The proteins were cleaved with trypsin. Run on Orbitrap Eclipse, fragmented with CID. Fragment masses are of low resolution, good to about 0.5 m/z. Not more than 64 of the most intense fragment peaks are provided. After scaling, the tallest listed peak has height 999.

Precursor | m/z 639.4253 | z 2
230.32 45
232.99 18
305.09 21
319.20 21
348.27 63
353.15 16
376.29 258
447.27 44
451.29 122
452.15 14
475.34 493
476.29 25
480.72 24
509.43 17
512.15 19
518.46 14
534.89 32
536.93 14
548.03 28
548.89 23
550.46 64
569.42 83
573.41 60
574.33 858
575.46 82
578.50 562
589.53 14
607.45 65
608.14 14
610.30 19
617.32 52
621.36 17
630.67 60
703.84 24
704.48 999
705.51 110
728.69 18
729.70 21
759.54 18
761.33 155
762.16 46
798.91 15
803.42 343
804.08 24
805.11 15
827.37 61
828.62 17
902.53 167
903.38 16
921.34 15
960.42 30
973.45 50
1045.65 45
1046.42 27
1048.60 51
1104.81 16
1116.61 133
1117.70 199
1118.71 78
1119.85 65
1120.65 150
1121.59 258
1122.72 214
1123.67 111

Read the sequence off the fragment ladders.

Since the precursor at m/z 639.4253 has charge 2+, its neutral mass is 1276.836 Da.

Starting from water plus a proton (19.018), the y series reads from the C-terminus:
y1 451.29: +432.27 = K(+304.21)
y2 550.46: +99.17 = V
y3 607.45: +56.99 = G
y4 704.48: +97.03 = P
y5 803.42: +98.94 = V
y6 902.53: +99.11 = V
Last y ion to MH+: 375.31 = A with the terminal +304.21

b series, N-terminal residue first, counted from a proton (1.007):
b1 376.29: +375.28 = A with the terminal +304.21
b2 475.34: +99.05 = V
b3 574.33: +98.99 = V

The matching sequence is [+304.2071]-AVVPGVK[+304.2071], which has a calculated mass of 1276.836 Da.

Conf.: 99%
Peak annotations: 348.27 a1 | 376.29 b1 | 447.27 a2 | 451.29 y1 | 452.15 y1 isotope | 475.34 b2 | 476.29 b2 isotope | 550.46 y2 | 574.33 b3 | 575.46 b3 isotope | 607.45 y3 | 704.48 y4 | 705.51 y4 isotope | 803.42 y5 | 902.53 y6 | 903.38 y6 isotope